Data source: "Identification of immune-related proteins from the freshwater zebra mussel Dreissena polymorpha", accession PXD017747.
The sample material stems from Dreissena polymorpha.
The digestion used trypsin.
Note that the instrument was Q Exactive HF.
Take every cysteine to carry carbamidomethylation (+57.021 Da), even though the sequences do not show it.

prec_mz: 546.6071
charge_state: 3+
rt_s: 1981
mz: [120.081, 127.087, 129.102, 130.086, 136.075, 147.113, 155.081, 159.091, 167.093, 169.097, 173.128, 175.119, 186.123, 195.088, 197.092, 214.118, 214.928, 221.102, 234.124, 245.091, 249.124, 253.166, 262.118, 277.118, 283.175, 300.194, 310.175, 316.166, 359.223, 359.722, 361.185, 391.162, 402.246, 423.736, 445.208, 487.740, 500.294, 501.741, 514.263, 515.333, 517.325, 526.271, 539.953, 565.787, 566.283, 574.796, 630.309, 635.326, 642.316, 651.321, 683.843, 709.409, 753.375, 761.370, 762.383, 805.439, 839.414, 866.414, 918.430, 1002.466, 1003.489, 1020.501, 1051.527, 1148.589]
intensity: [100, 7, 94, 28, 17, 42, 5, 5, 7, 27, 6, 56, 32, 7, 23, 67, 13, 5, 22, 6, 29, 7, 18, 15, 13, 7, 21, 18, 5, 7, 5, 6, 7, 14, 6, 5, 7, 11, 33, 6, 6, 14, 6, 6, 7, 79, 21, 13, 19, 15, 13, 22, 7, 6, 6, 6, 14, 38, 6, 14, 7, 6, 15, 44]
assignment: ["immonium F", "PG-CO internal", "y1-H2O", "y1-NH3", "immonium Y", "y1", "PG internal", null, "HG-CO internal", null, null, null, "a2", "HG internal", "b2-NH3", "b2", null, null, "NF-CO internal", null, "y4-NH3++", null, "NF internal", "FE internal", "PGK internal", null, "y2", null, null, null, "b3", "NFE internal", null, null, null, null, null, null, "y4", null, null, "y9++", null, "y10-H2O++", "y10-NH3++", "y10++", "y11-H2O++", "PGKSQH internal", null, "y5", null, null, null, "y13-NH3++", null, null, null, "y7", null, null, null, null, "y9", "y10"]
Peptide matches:
1. VNFEPGKSQHGFYK (high)
Molecular formula: C76H108N20O21
Share of listed intensity explained: 71%
Organism: Dreissena polymorpha
Measured neutral mass: 1636.799 Da